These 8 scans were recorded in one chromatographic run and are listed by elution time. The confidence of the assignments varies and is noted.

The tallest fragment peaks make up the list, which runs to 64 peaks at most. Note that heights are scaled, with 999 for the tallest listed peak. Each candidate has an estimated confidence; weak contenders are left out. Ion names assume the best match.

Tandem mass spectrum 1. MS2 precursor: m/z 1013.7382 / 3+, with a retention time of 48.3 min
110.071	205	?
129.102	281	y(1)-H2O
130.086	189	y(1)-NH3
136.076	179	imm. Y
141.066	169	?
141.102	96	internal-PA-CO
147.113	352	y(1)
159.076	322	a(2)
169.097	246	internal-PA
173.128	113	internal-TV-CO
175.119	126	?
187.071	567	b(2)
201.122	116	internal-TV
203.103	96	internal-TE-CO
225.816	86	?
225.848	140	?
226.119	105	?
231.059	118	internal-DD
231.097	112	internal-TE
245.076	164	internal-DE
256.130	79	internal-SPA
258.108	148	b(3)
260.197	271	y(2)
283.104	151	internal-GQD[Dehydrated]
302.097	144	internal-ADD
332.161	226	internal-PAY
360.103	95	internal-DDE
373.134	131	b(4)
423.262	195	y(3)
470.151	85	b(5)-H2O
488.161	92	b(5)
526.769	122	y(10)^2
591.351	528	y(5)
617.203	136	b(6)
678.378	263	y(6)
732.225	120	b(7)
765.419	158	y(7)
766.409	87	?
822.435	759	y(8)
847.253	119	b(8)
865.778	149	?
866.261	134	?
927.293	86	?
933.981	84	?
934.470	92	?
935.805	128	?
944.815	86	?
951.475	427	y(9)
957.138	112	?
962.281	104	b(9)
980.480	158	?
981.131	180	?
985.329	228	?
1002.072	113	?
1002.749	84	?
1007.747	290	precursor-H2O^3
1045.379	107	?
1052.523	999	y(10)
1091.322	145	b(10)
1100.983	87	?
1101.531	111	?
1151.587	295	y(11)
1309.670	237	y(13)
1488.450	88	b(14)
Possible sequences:
1. GEADDEDDDEDGQD[Dehydrated]NQGTVTEGSSPAYLK, tentative, 40%
2. GEADDEDDDED[Dehydrated]GQDNQGTVTEGSSPAYLK, tentative, 40%
3. none of these, doubtful, 20%
The peaks do not settle the modification site.
Taxon: Homo sapiens

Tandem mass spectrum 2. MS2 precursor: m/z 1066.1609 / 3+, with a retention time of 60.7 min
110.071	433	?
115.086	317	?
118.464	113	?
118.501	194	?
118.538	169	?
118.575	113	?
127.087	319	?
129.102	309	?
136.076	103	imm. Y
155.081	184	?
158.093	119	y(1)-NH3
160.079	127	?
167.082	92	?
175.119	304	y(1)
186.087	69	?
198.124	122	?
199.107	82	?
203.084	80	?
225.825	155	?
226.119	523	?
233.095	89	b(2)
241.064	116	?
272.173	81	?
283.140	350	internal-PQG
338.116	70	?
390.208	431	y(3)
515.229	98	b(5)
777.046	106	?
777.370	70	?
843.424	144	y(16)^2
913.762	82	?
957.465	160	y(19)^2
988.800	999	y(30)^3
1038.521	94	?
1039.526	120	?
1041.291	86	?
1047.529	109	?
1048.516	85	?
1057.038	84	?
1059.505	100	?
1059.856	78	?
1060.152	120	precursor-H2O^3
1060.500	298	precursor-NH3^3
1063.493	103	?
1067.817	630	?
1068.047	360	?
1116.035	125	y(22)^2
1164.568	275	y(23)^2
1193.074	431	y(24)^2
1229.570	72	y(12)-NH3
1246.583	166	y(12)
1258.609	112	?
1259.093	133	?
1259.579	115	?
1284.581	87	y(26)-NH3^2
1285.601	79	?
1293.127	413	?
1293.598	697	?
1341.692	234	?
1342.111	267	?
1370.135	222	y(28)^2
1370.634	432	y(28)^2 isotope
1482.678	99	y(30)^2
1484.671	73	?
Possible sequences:
1. MTPQGPS[Dehydrated]MGPPGYGGNPSVRPGLAQSGMDQSR, tentative, 40%
2. none of these, tentative, 60%

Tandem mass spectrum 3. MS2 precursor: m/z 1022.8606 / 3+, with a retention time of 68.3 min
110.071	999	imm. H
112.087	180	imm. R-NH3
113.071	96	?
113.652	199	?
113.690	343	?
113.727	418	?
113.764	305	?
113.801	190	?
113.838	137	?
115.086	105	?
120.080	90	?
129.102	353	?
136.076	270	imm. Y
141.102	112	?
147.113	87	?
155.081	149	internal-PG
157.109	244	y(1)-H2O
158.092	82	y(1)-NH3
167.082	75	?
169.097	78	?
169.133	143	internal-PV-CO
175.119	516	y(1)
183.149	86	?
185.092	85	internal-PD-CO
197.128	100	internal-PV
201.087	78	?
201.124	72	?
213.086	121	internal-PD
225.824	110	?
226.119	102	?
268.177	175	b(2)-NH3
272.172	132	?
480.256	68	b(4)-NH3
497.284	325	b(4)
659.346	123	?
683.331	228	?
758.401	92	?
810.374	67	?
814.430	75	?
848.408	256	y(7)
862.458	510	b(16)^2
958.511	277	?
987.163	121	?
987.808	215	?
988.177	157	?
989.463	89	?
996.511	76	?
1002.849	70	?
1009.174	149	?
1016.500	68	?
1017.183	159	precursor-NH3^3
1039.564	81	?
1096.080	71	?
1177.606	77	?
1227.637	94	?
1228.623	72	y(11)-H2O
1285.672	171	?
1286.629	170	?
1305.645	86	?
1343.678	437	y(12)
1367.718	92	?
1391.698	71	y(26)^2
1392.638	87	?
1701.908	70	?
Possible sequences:
1. RKPDGTTTLGLLHPVDPIVGEPGYC[Carbamidomethyl]PVR with a sodium ion in place of a proton (+21.982 Da) (unlocalised), tentative, 40%
2. none of these, tentative, 60%

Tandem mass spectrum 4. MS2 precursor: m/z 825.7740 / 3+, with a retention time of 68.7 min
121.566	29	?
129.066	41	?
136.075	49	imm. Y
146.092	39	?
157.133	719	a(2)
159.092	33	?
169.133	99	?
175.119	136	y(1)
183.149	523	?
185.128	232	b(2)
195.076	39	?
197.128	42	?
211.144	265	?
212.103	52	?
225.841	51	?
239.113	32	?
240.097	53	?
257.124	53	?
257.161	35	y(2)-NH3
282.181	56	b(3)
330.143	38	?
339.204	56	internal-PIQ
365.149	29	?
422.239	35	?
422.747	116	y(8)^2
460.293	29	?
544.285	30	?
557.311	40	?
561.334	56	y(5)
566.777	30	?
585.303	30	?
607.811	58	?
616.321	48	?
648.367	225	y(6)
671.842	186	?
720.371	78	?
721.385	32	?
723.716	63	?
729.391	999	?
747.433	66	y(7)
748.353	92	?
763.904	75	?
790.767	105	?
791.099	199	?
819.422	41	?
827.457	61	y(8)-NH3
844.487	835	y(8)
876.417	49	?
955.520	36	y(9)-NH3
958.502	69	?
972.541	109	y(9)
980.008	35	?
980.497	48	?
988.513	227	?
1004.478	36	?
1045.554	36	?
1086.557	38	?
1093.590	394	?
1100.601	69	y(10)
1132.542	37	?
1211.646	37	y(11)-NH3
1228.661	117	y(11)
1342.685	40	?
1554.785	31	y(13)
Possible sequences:
1. AIPLPIQM[Carbamidomethyl]YYQQQPVSTSVVR, tentative, 45%
2. [Carbamidomethyl]-AIPLPIQMYYQQQPVSTSVVR, doubtful, 10%
3. none of these, tentative, 45%
The peaks do not settle the modification site.

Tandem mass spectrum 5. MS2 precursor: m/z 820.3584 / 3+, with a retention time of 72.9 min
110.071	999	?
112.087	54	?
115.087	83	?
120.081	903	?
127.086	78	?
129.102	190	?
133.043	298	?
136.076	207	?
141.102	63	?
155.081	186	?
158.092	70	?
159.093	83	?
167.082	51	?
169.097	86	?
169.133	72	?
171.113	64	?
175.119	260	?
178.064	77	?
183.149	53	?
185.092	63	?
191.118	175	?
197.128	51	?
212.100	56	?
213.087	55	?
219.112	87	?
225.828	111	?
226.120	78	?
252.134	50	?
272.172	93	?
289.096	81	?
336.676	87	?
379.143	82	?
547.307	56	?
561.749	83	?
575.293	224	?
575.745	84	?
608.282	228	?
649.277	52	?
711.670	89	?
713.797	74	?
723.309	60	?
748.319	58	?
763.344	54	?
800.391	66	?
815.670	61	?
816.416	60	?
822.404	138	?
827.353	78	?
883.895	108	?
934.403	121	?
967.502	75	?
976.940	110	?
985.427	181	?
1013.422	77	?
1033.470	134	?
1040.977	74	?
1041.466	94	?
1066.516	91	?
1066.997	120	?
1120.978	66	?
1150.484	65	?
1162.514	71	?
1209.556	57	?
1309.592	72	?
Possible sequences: not identified

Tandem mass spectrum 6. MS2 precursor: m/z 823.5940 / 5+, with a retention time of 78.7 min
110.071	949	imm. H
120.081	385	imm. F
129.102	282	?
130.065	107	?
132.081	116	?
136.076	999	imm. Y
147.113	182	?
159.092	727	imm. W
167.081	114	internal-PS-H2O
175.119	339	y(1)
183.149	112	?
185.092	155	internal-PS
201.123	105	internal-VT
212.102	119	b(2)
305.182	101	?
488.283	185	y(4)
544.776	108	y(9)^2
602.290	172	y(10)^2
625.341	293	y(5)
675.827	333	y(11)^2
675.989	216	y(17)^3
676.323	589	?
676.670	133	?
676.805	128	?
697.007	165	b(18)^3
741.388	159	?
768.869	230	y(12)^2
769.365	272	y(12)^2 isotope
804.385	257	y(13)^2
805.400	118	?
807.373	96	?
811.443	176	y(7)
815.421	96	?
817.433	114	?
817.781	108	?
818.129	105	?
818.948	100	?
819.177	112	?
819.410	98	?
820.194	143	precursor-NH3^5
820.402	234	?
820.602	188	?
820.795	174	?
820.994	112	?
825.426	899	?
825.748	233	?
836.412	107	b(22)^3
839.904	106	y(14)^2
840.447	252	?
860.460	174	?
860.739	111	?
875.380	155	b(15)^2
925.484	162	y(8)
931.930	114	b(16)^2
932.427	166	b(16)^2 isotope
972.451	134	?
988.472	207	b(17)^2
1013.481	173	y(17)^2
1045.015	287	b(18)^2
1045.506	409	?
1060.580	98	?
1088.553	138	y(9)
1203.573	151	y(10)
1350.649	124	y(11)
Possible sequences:
1. NPD[Dehydrated]LHEDNVTEQTHHIIIPSYAAWFDYNSVHAIER, doubtful, 5%
2. NPDLHED[Dehydrated]NVTEQTHHIIIPSYAAWFDYNSVHAIER, doubtful, 5%
3. NPDLHEDNVT[Dehydrated]EQTHHIIIPSYAAWFDYNSVHAIER, doubtful, 5%
4. NPDLHEDNVTEQT[Dehydrated]HHIIIPSYAAWFDYNSVHAIER, doubtful, 5%
5. none of these, leaning, 80%
The peaks do not settle the modification site.

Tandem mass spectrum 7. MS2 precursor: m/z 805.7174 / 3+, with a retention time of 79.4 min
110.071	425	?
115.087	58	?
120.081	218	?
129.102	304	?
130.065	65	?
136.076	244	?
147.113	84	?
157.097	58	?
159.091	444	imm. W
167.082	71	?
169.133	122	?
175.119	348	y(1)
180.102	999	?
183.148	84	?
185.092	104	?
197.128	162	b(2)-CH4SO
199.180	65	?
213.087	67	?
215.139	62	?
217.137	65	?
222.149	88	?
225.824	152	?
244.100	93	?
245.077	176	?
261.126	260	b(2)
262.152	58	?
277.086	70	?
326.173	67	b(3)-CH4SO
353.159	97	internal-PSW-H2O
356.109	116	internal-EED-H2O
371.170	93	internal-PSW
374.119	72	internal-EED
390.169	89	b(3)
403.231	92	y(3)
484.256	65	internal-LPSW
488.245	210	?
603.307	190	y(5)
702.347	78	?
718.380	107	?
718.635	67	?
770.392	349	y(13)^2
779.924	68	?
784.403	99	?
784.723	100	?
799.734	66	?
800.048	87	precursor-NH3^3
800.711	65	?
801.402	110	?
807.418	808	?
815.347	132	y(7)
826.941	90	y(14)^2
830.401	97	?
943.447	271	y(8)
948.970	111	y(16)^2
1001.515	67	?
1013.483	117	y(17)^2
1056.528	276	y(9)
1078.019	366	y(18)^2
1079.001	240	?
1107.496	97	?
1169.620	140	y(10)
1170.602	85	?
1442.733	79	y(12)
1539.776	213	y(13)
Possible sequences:
1. LM[Oxidation]EEDELPSWIIKD[Dehydrated]DAEVER, tentative, 45%
2. LM[Oxidation]EEDELPSWIIKDD[Dehydrated]AEVER, tentative, 45%
The peaks do not settle the modification site.

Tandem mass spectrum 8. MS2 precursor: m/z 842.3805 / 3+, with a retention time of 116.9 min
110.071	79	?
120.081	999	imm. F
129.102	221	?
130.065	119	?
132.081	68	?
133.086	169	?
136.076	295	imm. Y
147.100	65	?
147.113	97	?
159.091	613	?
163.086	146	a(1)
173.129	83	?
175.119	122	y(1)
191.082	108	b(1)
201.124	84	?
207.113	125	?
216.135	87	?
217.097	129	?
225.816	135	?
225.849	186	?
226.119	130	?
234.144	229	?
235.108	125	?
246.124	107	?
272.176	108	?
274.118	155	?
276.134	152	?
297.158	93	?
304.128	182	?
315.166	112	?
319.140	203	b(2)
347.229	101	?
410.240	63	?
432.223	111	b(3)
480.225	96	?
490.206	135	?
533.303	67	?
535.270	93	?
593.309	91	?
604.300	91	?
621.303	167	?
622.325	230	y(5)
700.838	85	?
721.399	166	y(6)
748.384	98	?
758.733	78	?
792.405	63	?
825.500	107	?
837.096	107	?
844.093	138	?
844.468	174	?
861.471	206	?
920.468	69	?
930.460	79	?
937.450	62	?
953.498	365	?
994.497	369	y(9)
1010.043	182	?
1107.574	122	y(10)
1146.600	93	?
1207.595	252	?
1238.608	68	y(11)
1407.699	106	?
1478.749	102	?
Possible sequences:
1. [Carbamyl]-FQLEDDGEFYMIGSEVGNYLR, tentative, 40%
2. none of these, tentative, 60%

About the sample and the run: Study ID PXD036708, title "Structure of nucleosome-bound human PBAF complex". Sample from Homo sapiens. The sample: strain: Expi293F; material: purified recombinant PBAF complex bound to acetylated nucleosome; treatment: DSS cross-linking with ADP-BeF3. Protease: trypsin. Fragmentation: HCD; instrument: Q Exactive.